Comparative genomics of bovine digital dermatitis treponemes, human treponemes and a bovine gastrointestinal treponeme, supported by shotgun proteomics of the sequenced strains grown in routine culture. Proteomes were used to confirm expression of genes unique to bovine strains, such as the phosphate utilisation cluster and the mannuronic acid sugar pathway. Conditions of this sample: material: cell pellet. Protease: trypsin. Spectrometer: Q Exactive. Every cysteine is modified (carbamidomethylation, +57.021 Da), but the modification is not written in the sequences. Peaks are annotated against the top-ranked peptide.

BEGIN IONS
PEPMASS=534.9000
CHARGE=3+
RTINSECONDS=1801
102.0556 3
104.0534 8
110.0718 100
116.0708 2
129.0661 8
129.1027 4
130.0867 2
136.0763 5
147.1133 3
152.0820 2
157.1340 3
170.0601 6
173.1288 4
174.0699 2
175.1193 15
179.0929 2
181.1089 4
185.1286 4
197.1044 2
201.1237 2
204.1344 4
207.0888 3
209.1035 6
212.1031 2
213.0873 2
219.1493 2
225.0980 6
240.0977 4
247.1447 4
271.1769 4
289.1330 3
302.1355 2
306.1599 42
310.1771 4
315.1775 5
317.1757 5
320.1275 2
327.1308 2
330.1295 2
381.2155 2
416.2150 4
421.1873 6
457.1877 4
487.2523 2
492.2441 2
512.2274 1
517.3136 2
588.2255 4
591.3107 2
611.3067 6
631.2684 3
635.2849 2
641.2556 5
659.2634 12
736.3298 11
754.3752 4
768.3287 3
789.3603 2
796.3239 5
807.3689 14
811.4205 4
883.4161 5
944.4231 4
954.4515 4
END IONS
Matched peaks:
175.1193	y1
306.1599	y2
421.1873	y3
635.2849	y5
736.3298	y6
807.3689	y7
944.4231	y8
225.0980	b2
457.1877	b4
588.2255	b5
659.2634	b6
796.3239	b7
289.1330	y2-NH3
789.3603	y7-H2O
207.0888	b2-H2O
641.2556	b6-H2O
197.1044	a2
631.2684	a6
768.3287	a7
173.1288	internal TV-CO
181.1089	internal AH-CO
201.1237	internal TV
209.1035	internal AH
320.1275	internal STM
330.1295	internal VDD
104.0534	M immonium
110.0718	H immonium
Likeliest peptide: HSTMMAHATVDDMR
Estimated confidence: 0.99
Monoisotopic mass: 1601.6749 Da
Intensity explained: 69%
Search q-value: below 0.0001
Observed mass: 1601.678 Da